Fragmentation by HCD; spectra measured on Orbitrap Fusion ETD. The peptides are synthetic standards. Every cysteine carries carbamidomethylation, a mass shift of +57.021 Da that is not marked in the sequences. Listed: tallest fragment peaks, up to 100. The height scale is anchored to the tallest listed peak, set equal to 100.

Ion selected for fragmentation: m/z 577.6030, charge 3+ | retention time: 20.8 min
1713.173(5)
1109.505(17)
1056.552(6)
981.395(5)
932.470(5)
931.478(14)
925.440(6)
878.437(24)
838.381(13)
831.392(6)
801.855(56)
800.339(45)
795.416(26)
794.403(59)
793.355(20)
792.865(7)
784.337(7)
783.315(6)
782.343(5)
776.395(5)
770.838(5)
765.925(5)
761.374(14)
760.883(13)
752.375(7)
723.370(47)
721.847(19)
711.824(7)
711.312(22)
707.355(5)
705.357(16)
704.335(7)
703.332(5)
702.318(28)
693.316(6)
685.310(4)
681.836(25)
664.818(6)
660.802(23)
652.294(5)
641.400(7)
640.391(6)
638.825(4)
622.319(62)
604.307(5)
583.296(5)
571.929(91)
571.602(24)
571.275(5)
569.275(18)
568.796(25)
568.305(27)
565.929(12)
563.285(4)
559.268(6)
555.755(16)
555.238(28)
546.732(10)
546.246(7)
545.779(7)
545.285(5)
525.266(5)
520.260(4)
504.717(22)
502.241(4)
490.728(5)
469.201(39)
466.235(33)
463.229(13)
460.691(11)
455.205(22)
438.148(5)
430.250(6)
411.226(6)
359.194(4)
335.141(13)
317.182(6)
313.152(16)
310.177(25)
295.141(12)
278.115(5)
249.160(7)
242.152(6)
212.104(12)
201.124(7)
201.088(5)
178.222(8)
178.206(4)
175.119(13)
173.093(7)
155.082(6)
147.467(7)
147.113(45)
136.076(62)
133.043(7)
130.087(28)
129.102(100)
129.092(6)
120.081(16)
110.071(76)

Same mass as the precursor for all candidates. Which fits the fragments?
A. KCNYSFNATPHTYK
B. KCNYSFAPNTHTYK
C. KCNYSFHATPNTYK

Answer C: KCNYSFHATPNTYK.

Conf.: 99%
Peaks accounted for:
- 110.071: H immonium
- 120.081: F immonium
- 129.102: y1-H2O
- 130.087: y1-NH3
- 133.043: C(cam) immonium
- 136.076: Y immonium
- 147.113: y1
- 155.082: internal AT-H2O
- 173.093: internal AT
- 212.104: internal PN
- 278.115: internal NY
- 295.141: internal TPN-H2O
- 310.177: y2
- 313.152: internal TPN
- 411.226: y3
- 438.148: internal CNY
- 460.691: b7-NH3^2
- 466.235: y8^2
- 469.201: b7^2
- 504.717: b8^2
- 525.266: y4
- 546.246: b9-H2O^2
- 546.732: b9-NH3^2
- 555.238: b9^2
- 571.602: precursor-H2O^3
- 571.929: precursor-NH3^3
- 583.296: y10^2
- 604.307: y5-H2O
- 622.319: y5
- 652.294: b11-NH3^2
- 660.802: b11^2
- 664.818: y11^2
- 702.318: b12-H2O^2
- 705.357: y6-H2O
- 711.312: b12^2
- 711.824: b12^2 isotope
- 721.847: y12^2
- 723.370: y6
- 776.395: y7-H2O
- 782.343: b6-H2O
- 783.315: b6-NH3
- 784.337: b13-NH3^2
- 792.865: b13^2
- 793.355: y13-NH3^2
- 794.403: y7
- 795.416: y7 isotope
- 800.339: b6
- 801.855: y13^2
- 931.478: y8
- 932.470: y8 isotope
- 1109.505: b9